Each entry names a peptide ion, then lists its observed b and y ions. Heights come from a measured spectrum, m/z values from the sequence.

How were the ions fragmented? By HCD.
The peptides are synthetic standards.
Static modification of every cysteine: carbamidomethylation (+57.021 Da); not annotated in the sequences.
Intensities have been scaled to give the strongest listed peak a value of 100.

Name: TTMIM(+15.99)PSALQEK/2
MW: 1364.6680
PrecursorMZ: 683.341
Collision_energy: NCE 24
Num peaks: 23
147.11 2 y1+
203.10 9 b2+
276.16 3 y2+
334.14 16 b3+
386.71 1 y7++
404.21 3 y3+
447.23 16 b4+
460.23 8 y8++
516.77 10 y9++
582.29 28 y10++
588.34 2 y5+
594.26 18 b5+
632.82 4 y11++
675.37 3 y6+
772.42 100 y7+
778.35 1 b7+
849.38 1 b8+
919.46 54 y8+
962.47 1 b9+
1032.54 20 y9+
1090.53 1 b10+
1163.58 11 y10+
1219.57 1 b11+

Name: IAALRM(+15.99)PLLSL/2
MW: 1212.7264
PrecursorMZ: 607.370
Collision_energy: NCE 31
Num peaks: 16
132.10 30 y1+
185.13 52 b2+
219.13 100 y2+
256.17 23 b3+
336.70 33 b6++
385.22 30 b7++
441.77 30 b8++
525.35 11 b5+
672.39 44 b6+
769.44 17 b7+
845.49 14 y7+
882.52 89 b8+
995.61 75 b9+
1029.61 22 y9+
1082.64 11 b10+
1100.65 20 y10+

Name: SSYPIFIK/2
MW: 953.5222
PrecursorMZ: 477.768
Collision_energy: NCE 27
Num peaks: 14
147.11 5 y1+
175.07 16 b2+
260.20 3 y2+
309.20 14 y5++
338.13 1 b3+
390.74 23 y6++
407.27 11 y3+
434.25 1 y7++
435.19 1 b4+
520.35 6 y4+
617.40 100 y5+
695.34 1 b6+
780.47 34 y6+
867.50 6 y7+

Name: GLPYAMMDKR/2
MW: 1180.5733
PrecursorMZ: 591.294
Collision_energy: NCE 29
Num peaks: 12
171.11 3 b2+
175.12 9 y1+
303.21 21 y2+
457.71 2 y7++
502.27 2 b5+
506.24 100 y8++
549.28 6 y4+
562.78 2 y9++
680.32 11 y5+
751.36 25 y6+
914.42 16 y7+
1011.48 19 y8+

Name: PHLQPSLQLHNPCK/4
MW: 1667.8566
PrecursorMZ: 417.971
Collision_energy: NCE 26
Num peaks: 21
147.11 19 y1+
235.12 100 b2+
238.63 26 b4++
287.16 3 b5++
307.14 9 y2+
328.15 3 y5++
348.20 24 b3+
384.69 10 y6++
398.54 57 y10+++
404.20 39 y3+
448.72 17 y7++
476.26 41 b4+
505.27 47 y8++
518.24 23 y4+
548.78 50 y9++
576.32 14 b10++
597.31 75 y10++
655.30 24 y5+
660.35 3 b6+
768.38 21 y6+
896.44 7 y7+

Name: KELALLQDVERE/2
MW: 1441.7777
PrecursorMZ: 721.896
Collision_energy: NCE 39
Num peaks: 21
148.06 7 y1+
258.14 40 b2+
304.16 51 y2+
371.23 30 b3+
433.20 14 y3+
442.27 22 b4+
532.27 100 y4+
555.35 13 b5+
570.32 1 b10++
647.30 32 y5+
668.43 4 b6+
775.36 48 y6+
796.49 1 b7+
888.44 79 y7+
911.52 2 b8+
1001.53 59 y8+
1010.59 1 b9+
1072.56 64 y9+
1139.63 1 b10+
1185.65 63 y10+
1314.69 25 y11+

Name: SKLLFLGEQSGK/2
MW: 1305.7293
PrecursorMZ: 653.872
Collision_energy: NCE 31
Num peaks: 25
147.11 5 y1+
204.13 10 y2+
216.13 91 b2+
291.17 20 y3+
329.22 64 b3+
359.69 1 y7++
419.22 20 y4+
433.22 1 y8++
442.30 34 b4+
489.77 1 y9++
546.31 1 y10++
548.27 10 y5+
589.37 17 b5+
605.29 83 y6+
610.36 11 y11++
702.45 12 b6+
718.37 64 y7+
759.48 1 b7+
865.44 100 y8+
888.52 3 b8+
978.53 77 y9+
1016.58 2 b9+
1091.61 65 y10+
1103.61 1 b10+
1160.63 1 b11+